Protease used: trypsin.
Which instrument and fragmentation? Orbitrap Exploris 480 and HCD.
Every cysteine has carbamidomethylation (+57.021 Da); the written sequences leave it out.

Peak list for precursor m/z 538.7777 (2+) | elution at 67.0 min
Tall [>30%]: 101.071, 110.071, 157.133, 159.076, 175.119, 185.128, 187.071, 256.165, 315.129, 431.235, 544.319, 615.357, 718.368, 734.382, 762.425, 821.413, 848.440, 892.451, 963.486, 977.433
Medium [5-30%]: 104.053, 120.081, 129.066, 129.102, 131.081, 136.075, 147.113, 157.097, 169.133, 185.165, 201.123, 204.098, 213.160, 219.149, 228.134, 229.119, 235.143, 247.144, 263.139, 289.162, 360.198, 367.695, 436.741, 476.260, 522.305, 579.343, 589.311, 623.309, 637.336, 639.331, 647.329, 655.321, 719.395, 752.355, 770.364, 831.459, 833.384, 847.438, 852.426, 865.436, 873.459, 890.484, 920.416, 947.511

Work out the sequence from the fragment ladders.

With a charge of 2+, the precursor at m/z 538.7777 amounts to 1075.541 Da as a neutral molecule.

y ladder (C-terminus first), start = water + proton (19.018):
y1 175.119: +156.101 = R
y2 289.162: +114.043 = N
y3 360.198: +71.036 = A
y4 431.235: +71.037 = A
y5 544.319: +113.084 = L/I
y6 615.357: +71.038 = A
y7 762.425: +147.068 = F
y8 890.484: +128.059 = Q
Beyond the last y ion, up to the whole peptide (MH+): 186.06 = tentatively W, or A + D, or E + G, order unknown

In the b series, reading runs from the N-terminus and begins at a proton (1.007):
b(n) 187.071: +186.064 = tentatively W, or A + D, or E + G, order unknown
b(n) 315.129: +128.058 = Q

From these steps alone: <gap 186.064>QFALAANR. L = Leu or Ile.

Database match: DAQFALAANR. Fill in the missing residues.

DA accounts for the 186.064 gap (calc. 186.064).
Total: 1075.541 Da calculated, 1075.541 Da from the precursor.

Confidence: 0.99
Assignments:
m/z 175.119: y1
m/z 289.162: y2
m/z 360.198: y3
m/z 431.235: y4
m/z 544.319: y5
m/z 615.357: y6
m/z 762.425: y7
m/z 890.484: y8
m/z 187.071: b2
m/z 315.129: b3
m/z 873.459: y8-NH3
m/z 159.076: a2
m/z 101.071: immonium Q
m/z 120.081: immonium F
Apparently also in the isolation window: IAASPDVTFR, 2+, precursor 538.79. Ions: b2 185.128, b3 256.165, y4 522.305, y6 734.382, y7 821.413, y8 892.451, y9 963.486